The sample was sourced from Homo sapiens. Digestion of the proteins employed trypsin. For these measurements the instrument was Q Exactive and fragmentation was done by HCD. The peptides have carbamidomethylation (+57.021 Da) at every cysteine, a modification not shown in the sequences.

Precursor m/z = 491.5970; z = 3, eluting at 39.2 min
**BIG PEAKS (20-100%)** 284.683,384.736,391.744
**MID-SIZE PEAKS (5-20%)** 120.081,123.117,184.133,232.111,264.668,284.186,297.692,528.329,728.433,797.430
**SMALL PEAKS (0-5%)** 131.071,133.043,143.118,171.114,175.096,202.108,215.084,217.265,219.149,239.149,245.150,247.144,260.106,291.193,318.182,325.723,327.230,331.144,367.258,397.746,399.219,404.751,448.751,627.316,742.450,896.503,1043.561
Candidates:
1) CVAVFVGINHASAK [90%]
Mods: only the fixed ones; Calculated mass: 1471.7606 Da; Precursor error: +5.8 ppm; Matched intensity: 11%; Bond coverage: 6 of 13; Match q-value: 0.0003; Species: Homo sapiens; Order not fixed by the main ion series: C1-V2, G7-I8, N9-K14
Peaks accounted for: Imm-F at 120.081; a1 at 133.043; a2 at 232.111; b2 at 260.106; b3 at 331.144; y8++ at 399.219; y9++ at 448.751; y6 at 627.316; y8 at 797.430; y9 at 896.503; y10 at 1043.561